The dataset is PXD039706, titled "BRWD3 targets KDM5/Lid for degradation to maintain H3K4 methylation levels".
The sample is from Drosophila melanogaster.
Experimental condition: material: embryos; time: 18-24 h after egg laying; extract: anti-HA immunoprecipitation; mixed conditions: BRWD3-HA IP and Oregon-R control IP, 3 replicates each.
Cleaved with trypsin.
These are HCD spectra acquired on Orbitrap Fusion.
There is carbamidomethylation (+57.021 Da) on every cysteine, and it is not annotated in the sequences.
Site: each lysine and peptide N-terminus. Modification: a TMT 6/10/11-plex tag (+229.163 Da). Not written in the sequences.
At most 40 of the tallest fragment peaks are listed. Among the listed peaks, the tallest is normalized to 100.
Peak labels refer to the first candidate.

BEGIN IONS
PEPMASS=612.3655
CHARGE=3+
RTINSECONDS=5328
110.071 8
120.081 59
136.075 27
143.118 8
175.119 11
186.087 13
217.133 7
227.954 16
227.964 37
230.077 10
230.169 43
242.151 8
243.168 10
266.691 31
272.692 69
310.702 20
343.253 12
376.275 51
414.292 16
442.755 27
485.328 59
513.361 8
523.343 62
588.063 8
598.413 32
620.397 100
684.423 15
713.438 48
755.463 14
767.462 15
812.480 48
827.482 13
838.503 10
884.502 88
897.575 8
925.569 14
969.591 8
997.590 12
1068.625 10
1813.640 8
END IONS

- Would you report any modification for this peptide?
  No reportable modification.

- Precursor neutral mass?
  A neutral mass of 1834.075 Da follows from (m/z − 1.00728) × 3.

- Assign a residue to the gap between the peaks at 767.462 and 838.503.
  Here the gap is 71.041, a match for alanine (A) with its residue mass of 71.037.

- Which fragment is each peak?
  y3 620.40, b7 884.50, y2 523.34, b3 485.33, immonium F 120.08, y1 376.28, b5 713.44, tag ion 230.17, b4 598.41, y3(2+) 310.70, b2 414.29, y4 767.46, b6 827.48, b8 997.59, b1 343.25, DN internal 230.08, y5 838.50, b9 1068.63, GLA internal 242.15, a8 969.59

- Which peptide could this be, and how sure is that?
  IAAIDNGLAFPFK
Certainty: 99%
Not ruled out: none found

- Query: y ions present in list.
  y1, y2, y3, y4 and y5.

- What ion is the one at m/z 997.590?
  m/z 997.590 is due to b8, that is, the first 8 residues (IAAIDNGL), charge 1+.

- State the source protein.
  Phosphatidylinositol 4-kinase type 2 (Pi4KIIalpha, Q8STF7), residues 576 to 588; number of other genes with the same peptide: 1.